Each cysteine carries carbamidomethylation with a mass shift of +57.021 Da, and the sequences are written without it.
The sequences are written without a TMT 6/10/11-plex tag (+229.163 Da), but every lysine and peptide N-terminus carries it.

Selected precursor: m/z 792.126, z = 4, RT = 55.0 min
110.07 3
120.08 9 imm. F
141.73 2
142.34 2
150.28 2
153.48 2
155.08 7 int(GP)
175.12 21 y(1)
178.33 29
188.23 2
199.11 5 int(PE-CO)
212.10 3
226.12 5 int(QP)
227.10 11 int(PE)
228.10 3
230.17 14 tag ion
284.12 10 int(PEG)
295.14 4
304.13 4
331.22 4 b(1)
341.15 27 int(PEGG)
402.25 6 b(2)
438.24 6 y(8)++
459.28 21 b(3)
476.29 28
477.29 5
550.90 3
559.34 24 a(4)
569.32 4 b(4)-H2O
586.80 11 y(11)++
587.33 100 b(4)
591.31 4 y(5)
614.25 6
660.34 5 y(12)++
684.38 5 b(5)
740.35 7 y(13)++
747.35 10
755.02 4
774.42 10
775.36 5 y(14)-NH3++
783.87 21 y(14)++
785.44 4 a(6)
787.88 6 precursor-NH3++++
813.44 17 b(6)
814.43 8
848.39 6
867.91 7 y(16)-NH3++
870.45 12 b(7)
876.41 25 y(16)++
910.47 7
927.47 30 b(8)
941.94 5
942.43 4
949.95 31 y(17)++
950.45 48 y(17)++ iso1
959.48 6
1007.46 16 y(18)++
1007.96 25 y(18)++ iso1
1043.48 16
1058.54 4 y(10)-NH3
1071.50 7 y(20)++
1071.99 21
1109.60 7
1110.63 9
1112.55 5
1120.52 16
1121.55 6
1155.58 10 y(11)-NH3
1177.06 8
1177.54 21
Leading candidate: TAGQPEGGPGADFGQSCFPAEAGRDTLSR, secure, 99%
Molecular formula: C130[13C]4H206N39[15N]O47S
Monoisotopic mass: 3164.4784 Da
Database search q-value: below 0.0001
From protein: Ubiquitin carboxyl-terminal hydrolase 10 (USP10, Q14694)
Position in protein: 238-266
Species: Homo sapiens
Measured neutral mass: 3164.475 Da
Order not shown by the fragments: G10-A11, G14-Q15, P19-E21, A22-R24, D25-S28

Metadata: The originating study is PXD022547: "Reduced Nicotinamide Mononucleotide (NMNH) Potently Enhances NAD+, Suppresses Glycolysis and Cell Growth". Derived from Homo sapiens. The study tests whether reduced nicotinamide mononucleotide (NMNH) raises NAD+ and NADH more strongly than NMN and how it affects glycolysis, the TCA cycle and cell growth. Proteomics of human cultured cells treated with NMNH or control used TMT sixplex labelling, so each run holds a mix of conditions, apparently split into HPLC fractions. Experimental condition: material: cultured cells. Enzyme: trypsin. MS/MS on Orbitrap Fusion Lumos, fragmentation by HCD.